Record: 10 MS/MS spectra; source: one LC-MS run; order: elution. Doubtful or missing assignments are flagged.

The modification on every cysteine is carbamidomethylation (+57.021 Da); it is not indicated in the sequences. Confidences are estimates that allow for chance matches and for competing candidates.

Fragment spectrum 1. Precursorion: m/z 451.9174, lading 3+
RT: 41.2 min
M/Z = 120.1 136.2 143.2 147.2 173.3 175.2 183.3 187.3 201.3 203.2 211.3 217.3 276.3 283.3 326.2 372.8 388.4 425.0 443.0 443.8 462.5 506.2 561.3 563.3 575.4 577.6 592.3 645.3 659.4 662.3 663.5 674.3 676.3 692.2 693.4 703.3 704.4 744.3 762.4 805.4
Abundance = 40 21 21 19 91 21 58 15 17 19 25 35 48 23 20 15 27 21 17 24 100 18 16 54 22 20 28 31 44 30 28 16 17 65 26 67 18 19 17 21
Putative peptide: GGHPLSKITGNSGK with an M+1 precursor
How sure: highly likely
Peak annotations: 147.2: y1 | 563.3: y6 | 175.2: b4(2+) | 575.4: b12(2+) | 187.3: y2-NH3 | 388.4: y4-NH3 | 462.5: y5 or b5

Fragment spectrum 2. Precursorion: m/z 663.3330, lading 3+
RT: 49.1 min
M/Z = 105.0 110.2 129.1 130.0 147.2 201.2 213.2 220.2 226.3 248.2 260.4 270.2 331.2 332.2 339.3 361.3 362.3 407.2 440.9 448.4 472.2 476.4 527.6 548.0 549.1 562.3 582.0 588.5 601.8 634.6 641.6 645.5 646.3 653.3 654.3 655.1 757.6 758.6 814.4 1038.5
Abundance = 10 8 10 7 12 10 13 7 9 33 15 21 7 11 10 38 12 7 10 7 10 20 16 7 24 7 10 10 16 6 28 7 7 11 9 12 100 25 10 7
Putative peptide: SCLLPQLHPQPDSGPQGR with an M+1 precursor
How sure: about even
Peak annotations: 1038.5: y10 | 757.6: y14(2+) | 248.2: b2 | 361.3: b3 | 220.2: a2 | 110.2: imm. H | 362.3: b3 isotope

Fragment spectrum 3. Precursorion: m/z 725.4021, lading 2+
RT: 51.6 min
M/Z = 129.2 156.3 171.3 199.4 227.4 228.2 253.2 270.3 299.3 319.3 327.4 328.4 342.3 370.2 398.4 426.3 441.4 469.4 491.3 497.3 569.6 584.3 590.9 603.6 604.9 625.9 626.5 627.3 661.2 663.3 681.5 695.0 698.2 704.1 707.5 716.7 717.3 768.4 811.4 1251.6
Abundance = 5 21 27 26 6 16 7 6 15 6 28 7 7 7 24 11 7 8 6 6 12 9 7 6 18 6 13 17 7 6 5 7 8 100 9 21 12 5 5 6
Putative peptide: VVAGVAAALAHK[+43.0058]YH
How sure: highly likely
Peak annotations: 156.3: y1 | 319.3: y2 | 627.3: y4 | 698.2: y5 | 811.4: y6 | 590.9: y11(2+) | 1251.6: y12 | 626.5: y12(2+) | 199.4: b2 | 270.3: b3 | 327.4: b4 | 426.3: b5 | 497.3: b6 | 681.5: y5-NH3 | 253.2: b3-NH3 | 171.3: a2 | 299.3: a4 | 398.4: a5 | 469.4: a6 | 716.7: precursor-H2O(2+) | 717.3: precursor-NH3(2+)

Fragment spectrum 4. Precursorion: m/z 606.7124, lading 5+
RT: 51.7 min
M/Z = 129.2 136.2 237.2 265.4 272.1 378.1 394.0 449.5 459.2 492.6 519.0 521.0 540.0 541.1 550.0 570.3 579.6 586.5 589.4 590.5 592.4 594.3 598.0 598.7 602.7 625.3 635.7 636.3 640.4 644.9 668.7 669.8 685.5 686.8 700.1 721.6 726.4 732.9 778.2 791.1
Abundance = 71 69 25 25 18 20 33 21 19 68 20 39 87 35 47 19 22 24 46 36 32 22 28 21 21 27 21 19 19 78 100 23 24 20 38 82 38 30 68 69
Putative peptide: GADINAPDKHHITPLLSAVYEGHVSCVK with an M+1 precursor
How sure: about even
Close rivals: GADIN[+0.9840]APDKHHITPLLSAVYEGHVSCVK (less likely)
The 1 Da shift has two readings: isotope or deamidation.
Peak annotations for the first candidate: 592.4: y5 | 394.0: y7(2+) | 540.0: y9(2+) | 589.4: y10(2+) | 635.7: b12(2+) | 791.1: b15(2+) | 129.2: b2 or y1-H2O | 625.3: y17(3+) or y11(2+) | 136.2: imm. Y

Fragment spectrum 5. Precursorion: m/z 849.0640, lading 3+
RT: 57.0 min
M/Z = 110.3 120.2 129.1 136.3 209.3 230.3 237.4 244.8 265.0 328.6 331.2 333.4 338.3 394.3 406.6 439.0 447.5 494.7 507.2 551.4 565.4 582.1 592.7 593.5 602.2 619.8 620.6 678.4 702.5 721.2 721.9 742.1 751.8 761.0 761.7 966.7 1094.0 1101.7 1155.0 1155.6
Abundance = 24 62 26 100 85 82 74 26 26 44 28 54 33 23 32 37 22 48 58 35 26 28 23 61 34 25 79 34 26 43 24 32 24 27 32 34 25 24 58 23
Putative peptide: HVTEDCVFIYCQVGDKPYWK with an M+1 precursor
How sure: highly likely
Peak annotations: 333.4: y2 | 593.5: y4 | 721.2: y5 | 447.5: y7(2+) | 1155.0: y18(2+) | 237.4: b2 | 338.3: b3 | 494.7: b8(2+) | 1101.7: b9 | 551.4: b9(2+) | 129.1: y1-H2O | 209.3: a2 | 120.2: imm. F | 136.3: imm. Y

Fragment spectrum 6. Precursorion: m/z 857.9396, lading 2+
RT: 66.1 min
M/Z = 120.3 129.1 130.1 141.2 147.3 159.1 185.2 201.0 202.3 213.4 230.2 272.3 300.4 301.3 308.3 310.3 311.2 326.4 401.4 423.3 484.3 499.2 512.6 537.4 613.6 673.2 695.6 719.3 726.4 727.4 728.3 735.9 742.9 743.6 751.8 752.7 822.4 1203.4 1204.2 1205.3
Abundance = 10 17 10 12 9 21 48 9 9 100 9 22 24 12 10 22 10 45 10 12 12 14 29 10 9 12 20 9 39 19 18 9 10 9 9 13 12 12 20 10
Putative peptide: VIIWTEN[+0.9840]GQSYIYK
How sure: highly likely
Close rivals: VIIWTENGQ[+0.9840]SYIYK (less likely)
The doubt is over which residue is modified.
Peak annotations for the first candidate: 147.3: y1 | 310.3: y2 | 423.3: y3 | 673.2: y5 | 695.6: y11(2+) | 213.4: b2 | 326.4: b3 | 512.6: b4 | 613.6: b5 | 129.1: y1-H2O | 308.3: b3-H2O | 185.2: a2 | 484.3: a4 | 159.1: imm. W

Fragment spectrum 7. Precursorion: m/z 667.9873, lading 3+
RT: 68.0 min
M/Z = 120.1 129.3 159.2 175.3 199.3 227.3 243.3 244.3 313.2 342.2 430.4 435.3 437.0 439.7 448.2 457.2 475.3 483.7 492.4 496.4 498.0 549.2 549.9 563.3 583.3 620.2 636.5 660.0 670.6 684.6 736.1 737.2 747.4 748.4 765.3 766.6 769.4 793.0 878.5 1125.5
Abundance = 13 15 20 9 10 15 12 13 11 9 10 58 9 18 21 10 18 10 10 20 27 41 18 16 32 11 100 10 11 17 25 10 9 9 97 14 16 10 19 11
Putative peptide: RGQYEMLSECLERAMK with an M+1 precursor
How sure: more likely than not
Peak annotations: 175.3: y3(2+) | 342.2: b3 | 765.3: b6 | 878.5: b7 | 439.7: b7(2+) | 684.6: y11(2+) or b11(2+) | 747.4: y6 or b6-H2O

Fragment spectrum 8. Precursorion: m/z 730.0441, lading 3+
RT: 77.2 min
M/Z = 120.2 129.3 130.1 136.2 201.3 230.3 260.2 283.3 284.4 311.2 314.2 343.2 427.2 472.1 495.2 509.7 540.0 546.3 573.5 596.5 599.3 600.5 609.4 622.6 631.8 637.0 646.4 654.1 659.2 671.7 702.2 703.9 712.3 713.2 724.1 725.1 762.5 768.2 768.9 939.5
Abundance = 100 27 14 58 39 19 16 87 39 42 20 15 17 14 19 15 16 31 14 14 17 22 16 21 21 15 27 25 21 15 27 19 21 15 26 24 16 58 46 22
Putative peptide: none found

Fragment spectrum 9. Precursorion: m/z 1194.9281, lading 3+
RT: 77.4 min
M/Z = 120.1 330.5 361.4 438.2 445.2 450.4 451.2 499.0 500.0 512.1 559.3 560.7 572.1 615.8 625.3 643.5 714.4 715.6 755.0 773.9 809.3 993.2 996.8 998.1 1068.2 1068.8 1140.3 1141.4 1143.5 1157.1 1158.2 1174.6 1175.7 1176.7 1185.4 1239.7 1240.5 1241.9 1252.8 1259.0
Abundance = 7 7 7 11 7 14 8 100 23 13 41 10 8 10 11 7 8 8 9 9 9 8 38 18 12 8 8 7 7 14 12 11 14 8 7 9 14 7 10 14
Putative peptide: LGCSPTN[+0.9840]GNSSVPSLPDNNALFVTAAPPSGVPSSIR with an M+1 precursor
How sure: about even
Close rivals: LGCSPTNGN[+0.9840]SSVPSLPDNNALFVTAAPPSGVPSSIR with an M+1 precursor (less likely)
Peak annotations for the first candidate: 559.3: y5 | 715.6: y7 | 450.4: y9(2+) | 996.8: y10 | 499.0: y10(2+) | 1239.7: y13 | 1175.7: b12 | 714.4: b7-NH3 | 120.1: imm. F | 1176.7: b12 isotope

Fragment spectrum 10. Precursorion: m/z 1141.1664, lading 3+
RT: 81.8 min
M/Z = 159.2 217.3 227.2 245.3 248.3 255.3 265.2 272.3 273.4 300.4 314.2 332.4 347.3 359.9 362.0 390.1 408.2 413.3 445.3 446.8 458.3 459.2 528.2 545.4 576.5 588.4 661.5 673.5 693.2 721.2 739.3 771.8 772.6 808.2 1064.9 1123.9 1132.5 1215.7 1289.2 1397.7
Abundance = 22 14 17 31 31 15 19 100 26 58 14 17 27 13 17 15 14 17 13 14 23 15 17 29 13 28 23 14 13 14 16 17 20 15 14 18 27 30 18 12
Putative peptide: WILDTDTFN[+0.9840]EWMNEEDYEVSDDKSPVSR
How sure: less likely
Close rivals: WILDTDTFNEWMN[+0.9840]EEDYEVSDDKSPVSR (less likely)
The doubt is over which residue is modified.
Peak annotations for the first candidate: 458.3: y4 | 545.4: y5 | 673.5: y6 | 772.6: y19(3+) | 1215.7: y20(2+) | 1289.2: y21(2+) | 300.4: b2 | 413.3: b3 | 528.2: b4 | 272.3: a2 | 159.2: imm. W

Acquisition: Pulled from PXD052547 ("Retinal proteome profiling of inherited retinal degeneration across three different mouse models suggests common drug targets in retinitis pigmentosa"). Source organism: Mus musculus. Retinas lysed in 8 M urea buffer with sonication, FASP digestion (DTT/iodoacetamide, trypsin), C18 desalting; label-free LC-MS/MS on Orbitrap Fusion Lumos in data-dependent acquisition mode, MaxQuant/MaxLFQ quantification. Experimental condition: material: retina; genotype: RhoP23H/WT heterozygous; health: retinitis pigmentosa model (autosomal dominant). The protease used was trypsin. Instrument: Orbitrap Fusion Lumos (fragmentation by HCD). Fragment m/z values are accurate only to about 0.5.